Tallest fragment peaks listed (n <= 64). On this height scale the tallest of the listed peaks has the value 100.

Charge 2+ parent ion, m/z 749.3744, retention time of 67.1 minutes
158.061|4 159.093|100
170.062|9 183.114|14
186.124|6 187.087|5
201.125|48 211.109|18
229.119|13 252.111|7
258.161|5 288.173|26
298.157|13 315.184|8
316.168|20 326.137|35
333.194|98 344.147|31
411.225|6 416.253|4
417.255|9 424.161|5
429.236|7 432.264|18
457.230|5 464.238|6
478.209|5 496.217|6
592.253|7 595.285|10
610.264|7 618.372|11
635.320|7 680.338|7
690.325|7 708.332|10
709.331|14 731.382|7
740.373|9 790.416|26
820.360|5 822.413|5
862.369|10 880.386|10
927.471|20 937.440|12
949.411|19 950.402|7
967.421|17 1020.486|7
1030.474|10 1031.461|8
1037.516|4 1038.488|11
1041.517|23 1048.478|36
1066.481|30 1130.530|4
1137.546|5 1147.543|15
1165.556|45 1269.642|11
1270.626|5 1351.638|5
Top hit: EVDINHGDSVVWK [very strong]
Molecular formula: C66H100N18O22
Matched intensity: 77%
Bonds covered: 10 of 12
Taxon: Bombyx mori
Neutral mass: 1496.734 Da
Residues whose order the peaks leave open: E1-V2, G7-D8
Interpreted peaks: 159.093: imm(W) | 201.125: a(2) | 211.109: b(2)-H2O | 229.119: b(2) | 252.111: int(NH) | 315.184: y(2)-H2O | 316.168: y(2)-NH3 | 326.137: b(3)-H2O | 333.194: y(2) | 344.147: b(3) | 424.161: int(NHGD) | 429.236: a(4) | 432.264: y(3) | 457.230: b(4) | 464.238: y(8)²⁺ | 618.372: y(5) | 635.320: y(11)²⁺ | 680.338: a(6) | 690.325: b(6)-H2O | 708.332: b(6) | 740.373: prec-H2O²⁺ | 790.416: y(7) | 862.369: b(8)-H2O | 880.386: b(8) | 927.471: y(8) | 949.411: b(9)-H2O | 950.402: b(9)-NH3 | 967.421: b(9) | 1038.488: a(10) | 1041.517: y(9) | 1048.478: b(10)-H2O | 1066.481: b(10) | 1147.543: b(11)-H2O | 1165.556: b(11) | 1269.642: y(11) | 1351.638: b(12)

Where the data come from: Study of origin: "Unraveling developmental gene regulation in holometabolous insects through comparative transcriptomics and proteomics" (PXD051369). The sample was sourced from Bombyx mori. Sample conditions: material: whole animal; time: egg, freshly laid (white); stage: egg. Peptides were produced with trypsin as the protease. The instrument was Orbitrap Exploris 480, and the fragmentation method was HCD.